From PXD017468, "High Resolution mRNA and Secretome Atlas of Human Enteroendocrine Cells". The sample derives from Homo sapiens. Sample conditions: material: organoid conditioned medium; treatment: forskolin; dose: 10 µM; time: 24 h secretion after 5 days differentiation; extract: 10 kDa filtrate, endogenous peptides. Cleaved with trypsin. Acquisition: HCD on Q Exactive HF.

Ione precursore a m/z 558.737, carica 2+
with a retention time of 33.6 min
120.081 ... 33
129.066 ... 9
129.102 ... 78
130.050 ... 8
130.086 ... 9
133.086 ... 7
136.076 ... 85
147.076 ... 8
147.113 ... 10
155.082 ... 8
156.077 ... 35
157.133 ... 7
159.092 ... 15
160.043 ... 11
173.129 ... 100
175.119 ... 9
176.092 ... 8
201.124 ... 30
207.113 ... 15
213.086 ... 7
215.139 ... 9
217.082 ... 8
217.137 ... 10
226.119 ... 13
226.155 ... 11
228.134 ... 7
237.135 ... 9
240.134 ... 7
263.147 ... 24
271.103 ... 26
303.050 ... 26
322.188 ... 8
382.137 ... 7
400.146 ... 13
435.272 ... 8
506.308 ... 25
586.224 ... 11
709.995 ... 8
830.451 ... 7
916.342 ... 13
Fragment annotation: 156.077 = y(1) +H, 271.103 = y(2) +D, 400.146 = y(3) +E, 586.224 = y(4) +W, 916.342 = y(7) +TND, 201.124 = b(2) +SL, 382.137 = y(3)-H2O, 173.129 = a(2), 159.092 = immonium W
Peptide call: SLTNDWEDH
Match probability: 0.99
Modifications: none
Chemical formula: C47H65N13O19
Intensity explained: 34%
Bond coverage: 5 of 8
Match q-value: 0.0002
Observed mass: 1115.459 Da